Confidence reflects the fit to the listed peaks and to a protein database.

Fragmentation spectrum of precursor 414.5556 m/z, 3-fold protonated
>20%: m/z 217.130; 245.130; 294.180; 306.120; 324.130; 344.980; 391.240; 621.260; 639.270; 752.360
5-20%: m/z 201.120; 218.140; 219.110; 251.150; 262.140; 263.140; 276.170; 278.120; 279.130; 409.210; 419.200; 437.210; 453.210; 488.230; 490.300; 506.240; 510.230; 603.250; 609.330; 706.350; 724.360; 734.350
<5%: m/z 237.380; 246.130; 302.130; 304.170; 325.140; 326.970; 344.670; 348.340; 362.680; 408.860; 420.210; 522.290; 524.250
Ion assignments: y2 294.180; y3 391.240; y4 490.300; b3 324.130; b4 437.210; b4++ 219.110; b5 524.250; b6 639.270; b7 752.360; y2-H2O 276.170; b3-H2O 306.120; b4-H2O 419.200; b5-H2O 506.240; b6-H2O 621.260; b7-H2O 734.350; a7 724.360; int(PF) 245.130; int(HL) 251.150; int(HLSD) 453.210
Candidate: EGHLSDIVPFK - high
Intensity explained: 70%
Cleavages seen: 7 of 10
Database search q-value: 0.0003
Observed mass: 1240.645 Da
Specificity: one end was not made by the enzyme
Residues whose order the peaks leave open: E1-H3, F10-K11

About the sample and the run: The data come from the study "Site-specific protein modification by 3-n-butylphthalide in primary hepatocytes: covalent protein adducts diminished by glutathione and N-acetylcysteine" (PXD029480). The sample analysed here came from Rattus norvegicus. Digestion of the proteins employed trypsin. MS instrument: Q Exactive HF-X.